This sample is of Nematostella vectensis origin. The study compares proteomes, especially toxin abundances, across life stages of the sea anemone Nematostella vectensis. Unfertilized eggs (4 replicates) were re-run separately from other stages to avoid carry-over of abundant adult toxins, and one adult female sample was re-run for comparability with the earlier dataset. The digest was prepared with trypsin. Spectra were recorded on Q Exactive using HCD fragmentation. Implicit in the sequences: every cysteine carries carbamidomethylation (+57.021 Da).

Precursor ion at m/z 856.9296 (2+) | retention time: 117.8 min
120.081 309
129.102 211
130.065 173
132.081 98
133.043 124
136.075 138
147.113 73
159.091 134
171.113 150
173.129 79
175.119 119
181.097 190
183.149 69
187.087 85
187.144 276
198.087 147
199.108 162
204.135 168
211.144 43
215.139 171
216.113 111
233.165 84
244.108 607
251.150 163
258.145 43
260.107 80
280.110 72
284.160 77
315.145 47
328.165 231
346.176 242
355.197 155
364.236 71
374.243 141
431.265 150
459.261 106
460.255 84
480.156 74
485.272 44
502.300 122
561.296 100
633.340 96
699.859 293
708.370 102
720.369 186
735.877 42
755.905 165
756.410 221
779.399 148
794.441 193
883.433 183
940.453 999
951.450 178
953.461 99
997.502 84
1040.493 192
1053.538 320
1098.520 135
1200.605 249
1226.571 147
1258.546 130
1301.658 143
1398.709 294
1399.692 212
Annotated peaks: 120.08 (imm F), 129.10 (y1-H2O), 136.08 (imm Y), 147.11 (y1), 159.09 (imm W), 171.11 (IG internal), 181.10 (PT-H2O internal), 199.11 (PT internal), 204.14 (y2), 216.11 (a2), 244.11 (b2), 260.11 (MQ internal), 315.15 (b3), 328.17 (PTF-H2O internal), 346.18 (PTF internal), 374.24 (y4), 459.26 (PTFI internal), 485.27 (y5-NH3), 502.30 (y5), 633.34 (y6), 699.86 (y13^2+), 720.37 (y7), 883.43 (y8), 940.45 (y9), 1053.54 (y10), 1200.61 (y11), 1301.66 (y12), 1398.71 (y13)
Potential peptides:
- GWAPTFIGYSMQGLGK: near certain
Molecular formula: C80H117N19O21S
Precursor error: +3.2 ppm
Explained intensity: 57%
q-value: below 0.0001
Order not shown by the fragments: G1-W2, G13-L14